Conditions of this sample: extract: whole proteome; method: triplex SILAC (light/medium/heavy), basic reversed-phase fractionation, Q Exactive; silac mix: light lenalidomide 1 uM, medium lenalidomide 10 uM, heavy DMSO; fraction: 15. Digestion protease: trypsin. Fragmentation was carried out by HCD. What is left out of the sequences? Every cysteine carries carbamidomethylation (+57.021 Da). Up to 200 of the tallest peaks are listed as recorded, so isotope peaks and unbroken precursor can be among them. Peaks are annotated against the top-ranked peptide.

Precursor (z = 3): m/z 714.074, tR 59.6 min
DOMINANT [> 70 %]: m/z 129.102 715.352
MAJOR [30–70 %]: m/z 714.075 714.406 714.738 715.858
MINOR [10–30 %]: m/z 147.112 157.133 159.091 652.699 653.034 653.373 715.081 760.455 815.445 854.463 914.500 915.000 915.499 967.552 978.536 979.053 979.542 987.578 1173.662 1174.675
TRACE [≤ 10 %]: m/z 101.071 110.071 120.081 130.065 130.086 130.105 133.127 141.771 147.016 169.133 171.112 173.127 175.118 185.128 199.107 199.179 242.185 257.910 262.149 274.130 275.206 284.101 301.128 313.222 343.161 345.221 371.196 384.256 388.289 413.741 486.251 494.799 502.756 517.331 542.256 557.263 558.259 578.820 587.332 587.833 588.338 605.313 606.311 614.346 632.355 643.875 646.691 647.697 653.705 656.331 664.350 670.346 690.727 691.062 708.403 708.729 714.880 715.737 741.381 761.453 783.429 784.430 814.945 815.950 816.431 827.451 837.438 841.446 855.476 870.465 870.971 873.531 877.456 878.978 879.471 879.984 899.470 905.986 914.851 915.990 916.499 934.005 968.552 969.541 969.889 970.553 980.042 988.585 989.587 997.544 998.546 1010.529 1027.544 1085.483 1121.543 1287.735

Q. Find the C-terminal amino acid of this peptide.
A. That is lysine (K).

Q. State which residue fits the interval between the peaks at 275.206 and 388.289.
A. Gap of 113.083 observed, consistent with residue mass 113.084 for leucine or isoleucine (L/I).

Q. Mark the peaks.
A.
101.071  imm(Q)
129.102  y1-H2O
130.086  y1-NH3
130.105  y1-H2O+i
147.112  y1
157.133  a2
159.091  imm(W)
185.128  b2
242.185  int LK
275.206  y2
301.128  int WN
313.222  b3
343.161  int NDL
371.196  b7^2
384.256  b4
388.289  y3
486.251  int IKDE
517.331  y4
578.820  y9-NH3^2
587.332  y9^2
587.833  y9^2+i
588.338  y9^2+2i
614.346  y5-H2O
632.355  y5
643.875  y10^2
652.699  y16^3
653.034  y16^3+i
653.373  y16^3+2i
653.705  y16^3+3i
708.403  precursor-NH3^3
714.075  precursor^3
714.406  precursor^3+i
714.738  precursor^3+2i
741.381  b7
760.455  y6
761.453  y6+i
814.945  y13^2
837.438  b8-NH3
854.463  b8
870.465  y14-NH3^2
870.971  y14-NH3^2+i
873.531  y7
878.978  y14^2
879.471  y14^2+i
905.986  y15-NH3^2
914.500  y15^2
915.000  y15^2+i
915.499  y15^2+2i
967.552  b9
968.552  b9+i
969.541  y16-H2O^2
978.536  y16^2
987.578  y8
988.585  y8+i
989.587  y8+2i
997.544  b17^2
1173.662  y9
1174.675  y9+i

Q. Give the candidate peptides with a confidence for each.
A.
#1 ALKAQNDLIWNIKDELKK	secure